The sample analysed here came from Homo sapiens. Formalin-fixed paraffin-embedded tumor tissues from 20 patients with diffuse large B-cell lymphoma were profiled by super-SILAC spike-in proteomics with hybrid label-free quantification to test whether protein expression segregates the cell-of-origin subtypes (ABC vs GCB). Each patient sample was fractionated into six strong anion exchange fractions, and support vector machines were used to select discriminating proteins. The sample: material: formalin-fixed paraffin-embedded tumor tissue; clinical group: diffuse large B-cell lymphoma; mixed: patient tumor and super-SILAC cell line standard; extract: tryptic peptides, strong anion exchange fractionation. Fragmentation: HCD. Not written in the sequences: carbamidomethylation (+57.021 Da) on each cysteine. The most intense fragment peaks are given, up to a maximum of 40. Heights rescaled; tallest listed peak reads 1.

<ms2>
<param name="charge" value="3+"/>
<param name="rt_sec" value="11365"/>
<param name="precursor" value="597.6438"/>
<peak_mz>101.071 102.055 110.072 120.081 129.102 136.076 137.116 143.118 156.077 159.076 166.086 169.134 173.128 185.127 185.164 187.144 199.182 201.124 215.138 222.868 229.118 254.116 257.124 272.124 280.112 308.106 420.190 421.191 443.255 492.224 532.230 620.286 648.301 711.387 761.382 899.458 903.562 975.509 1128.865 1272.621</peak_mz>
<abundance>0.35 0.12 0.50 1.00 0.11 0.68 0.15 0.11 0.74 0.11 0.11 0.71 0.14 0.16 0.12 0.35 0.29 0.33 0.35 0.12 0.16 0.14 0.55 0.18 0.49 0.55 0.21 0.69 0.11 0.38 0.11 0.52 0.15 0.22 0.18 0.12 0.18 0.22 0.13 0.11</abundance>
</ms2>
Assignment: CFLAQPVTLLDIYTH (prob. 0.99)
Mods: only the fixed ones | Chemical formula: C83H127N19O23S | Calculated mass: 1789.9073 Da | Mass error: +1.3 ppm | Matched intensity: 73% | Order taken from the database: C1-F2, P6-V7, T8-L9, D11-I12
Annotation:
imm. Q 101.071
imm. H 110.072
imm. F 120.081
imm. Y 136.076
y(1) 156.077
int(VT-CO) 173.128
int(LA) 185.127
int(TL-CO) 187.144
int(VT) 201.124
int(TL) 215.138
int(LD) 229.118
y(2) 257.124
a(2) 280.112
b(2) 308.106
y(3) 420.190
b(3) 421.191
b(4) 492.224
b(5) 620.286
y(5) 648.301
y(6) 761.382
y(8) 975.509